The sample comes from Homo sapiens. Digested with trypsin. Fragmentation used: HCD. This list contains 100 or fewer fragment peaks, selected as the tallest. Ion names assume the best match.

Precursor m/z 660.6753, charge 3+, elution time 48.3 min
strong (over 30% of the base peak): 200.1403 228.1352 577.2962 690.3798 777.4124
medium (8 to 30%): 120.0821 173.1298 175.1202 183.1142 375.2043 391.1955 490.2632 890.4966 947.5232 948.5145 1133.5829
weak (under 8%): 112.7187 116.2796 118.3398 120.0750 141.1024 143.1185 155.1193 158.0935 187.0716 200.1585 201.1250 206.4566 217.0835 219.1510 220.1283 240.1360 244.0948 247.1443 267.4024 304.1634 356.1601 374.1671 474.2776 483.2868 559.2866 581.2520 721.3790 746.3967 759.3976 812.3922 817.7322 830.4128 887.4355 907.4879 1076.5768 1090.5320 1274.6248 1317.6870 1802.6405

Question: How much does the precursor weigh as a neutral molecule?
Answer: 1979.004 Da, where the mass equals 3 times (m/z − 1.00728).

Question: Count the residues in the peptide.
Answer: The peptide is 19 residues long.

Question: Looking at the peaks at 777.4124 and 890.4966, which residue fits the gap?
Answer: The gap comes to 113.0842. The residue that fits is leucine or isoleucine (L/I), residue mass 113.0841.

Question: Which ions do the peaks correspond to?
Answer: 175.1202 y(1) +R, 304.1634 y(2) +E, 391.1955 y(3) +S, 490.2632 y(4) +V, 577.2962 y(5) +S, 690.3798 y(6) +L, 777.4124 y(7) +S, 890.4966 y(8) +L, 947.5232 y(9) +G, 1076.5768 y(10) +E, 1133.5829 y(11) +G, 228.1352 b(2) +NI, 375.2043 b(3) +F, 474.2776 b(4) +V, 1090.5320 b(11), 158.0935 y(1)-NH3, 374.1671 y(3)-NH3, 559.2866 y(5)-H2O, 759.3976 y(7)-H2O, 1317.6870 y(13)-H2O, 830.4128 b(8)-NH3, 887.4355 b(9)-NH3, 200.1403 a(2), 173.1298 int. LS-CO, 183.1142 int. LS-H2O, 187.0716 int. GE, 201.1250 int. LS, 217.0835 int. SE, 219.1510 int. FV-CO, 244.0948 int. GEG, 247.1443 int. FV, 120.0821 imm F

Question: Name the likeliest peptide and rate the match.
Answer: NIFVNGTTGEGLSLSVSER
Posterior probability: 0.99

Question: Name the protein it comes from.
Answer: N-acetylneuraminate lyase (NPL, Q9BXD5), residues 45 to 63.

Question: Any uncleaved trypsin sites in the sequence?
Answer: None.